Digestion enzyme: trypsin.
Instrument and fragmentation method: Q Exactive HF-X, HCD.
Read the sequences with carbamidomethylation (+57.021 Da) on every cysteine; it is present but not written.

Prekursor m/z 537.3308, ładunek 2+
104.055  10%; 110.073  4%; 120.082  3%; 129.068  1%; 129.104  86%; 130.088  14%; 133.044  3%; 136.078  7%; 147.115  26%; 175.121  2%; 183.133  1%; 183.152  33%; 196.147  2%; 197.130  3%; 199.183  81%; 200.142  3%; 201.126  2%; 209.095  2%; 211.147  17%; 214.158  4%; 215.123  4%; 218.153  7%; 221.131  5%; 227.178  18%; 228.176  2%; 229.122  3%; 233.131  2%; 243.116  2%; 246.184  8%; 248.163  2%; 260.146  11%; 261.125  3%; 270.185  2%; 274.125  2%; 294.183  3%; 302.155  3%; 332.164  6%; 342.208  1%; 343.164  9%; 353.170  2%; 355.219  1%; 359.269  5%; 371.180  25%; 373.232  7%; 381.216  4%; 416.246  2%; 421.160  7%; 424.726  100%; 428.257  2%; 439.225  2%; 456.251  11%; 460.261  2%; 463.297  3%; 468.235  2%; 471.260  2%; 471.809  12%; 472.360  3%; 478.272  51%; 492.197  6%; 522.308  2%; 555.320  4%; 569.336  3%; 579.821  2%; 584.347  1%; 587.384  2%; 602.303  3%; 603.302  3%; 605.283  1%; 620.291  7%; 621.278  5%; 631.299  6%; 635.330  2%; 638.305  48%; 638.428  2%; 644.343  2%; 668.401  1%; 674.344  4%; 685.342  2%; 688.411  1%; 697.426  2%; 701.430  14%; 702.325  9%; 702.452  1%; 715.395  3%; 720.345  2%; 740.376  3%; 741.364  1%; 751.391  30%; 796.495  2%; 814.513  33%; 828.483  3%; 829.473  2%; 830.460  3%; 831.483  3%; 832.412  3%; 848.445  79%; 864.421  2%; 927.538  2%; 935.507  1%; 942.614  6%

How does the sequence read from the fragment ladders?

The precursor is at m/z 537.3308, its charge is 2+, and its neutral mass is 1072.647 Da.

y-ion ladder, read starting at the C-terminus, from H2O plus a proton (19.018):
y1 147.115: +128.097 = K
y2 246.184: +99.069 = V
y3 359.269: +113.085 = L/I
y4 472.360: +113.091 = L/I
y5 587.384: +115.024 = D
y6 701.430: +114.046 = N
y7 814.513: +113.083 = L/I
y8 942.614: +128.101 = K
How far from the last y ion to MH+? 131.04 = M

The b ions, taken from the N-terminus, build up from a proton (1.007):
b2 260.146: +259.139 = a gap consistent with K + M
b3 373.232: +113.086 = L/I
b5 602.303: +229.071 = a gap consistent with D + N
b6 715.395: +113.092 = L/I
b7 828.483: +113.088 = L/I
b8 927.538: +99.055 = V
From: last b ion; to: whole peptide (MH+ - H2O); difference: 128.11 = K

The sequence assigned to this spectrum is MKINDLLVK, and its computed mass is 1072.631 Da. The steps do not tell L from I, so the letters chosen there are not shown by the ladders.

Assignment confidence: 0.99
What each peak is:
* 104.055 = imm(M)
* 129.104 = y1-H2O
* 130.088 = y1-NH3
* 147.115 = y1
* 228.176 = y2-H2O
* 243.116 = b2-NH3
* 246.184 = y2
* 260.146 = b2
* 342.208 = y6-H2O++
* 355.219 = b3-H2O
* 359.269 = y3
* 373.232 = b3
* 463.297 = y8-NH3++
* 471.809 = y8++
* 472.360 = y4
* 587.384 = y5
* 602.303 = b5
* 701.430 = y6
* 715.395 = b6
* 796.495 = y7-H2O
* 814.513 = y7
* 828.483 = b7
* 927.538 = b8
* 942.614 = y8
Probable second peptide in the scan: IIPLCPYAK/2 at m/z 537.81, with y2 218.153, b2 227.178, y3 381.216, y4 478.272, y5 638.305, y6 751.391, y7 848.445